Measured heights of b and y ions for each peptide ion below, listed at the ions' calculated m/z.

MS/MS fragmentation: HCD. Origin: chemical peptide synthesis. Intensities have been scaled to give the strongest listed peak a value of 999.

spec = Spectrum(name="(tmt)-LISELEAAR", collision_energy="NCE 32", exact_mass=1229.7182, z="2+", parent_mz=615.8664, mz_values=[914.5396,888.4785,672.4130,343.2543,775.3945,985.5767,175.1190,317.1932,785.4970,559.3198,1056.6139,456.3383,543.3704,688.3624,246.1561,446.2358], intensity_values=[999,959,809,659,619,569,559,549,509,460,440,370,130,100,50,50], label=["b6","y8","b4","b1","y7","b7","y1","y3","b5","y5","b8","b2","b3","y6","y2","y4"])

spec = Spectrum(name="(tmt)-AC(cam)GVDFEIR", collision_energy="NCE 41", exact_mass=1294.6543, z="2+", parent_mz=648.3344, mz_values=[732.3548,288.2030,175.1190,564.3140,518.2595,301.2073,879.4232,1008.4658,461.2380,617.3278,835.4308,995.4615,417.2456,679.3409], intensity_values=[999,869,789,639,270,230,200,200,160,160,70,70,50,40], label=["b5","y2","y1","y4","b3","b1","b6","b7","b2","b4","y7","y8","y3","y5"])

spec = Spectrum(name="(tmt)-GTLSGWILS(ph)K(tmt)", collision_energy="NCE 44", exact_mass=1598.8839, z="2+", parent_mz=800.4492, mz_values=[376.2757,645.3769,388.2393,831.4562,501.3234,588.3555,287.1917,944.5403], intensity_values=[999,789,709,589,400,390,340,230], label=["y1","b5","b2","b6","b3","b4","b1","b7"])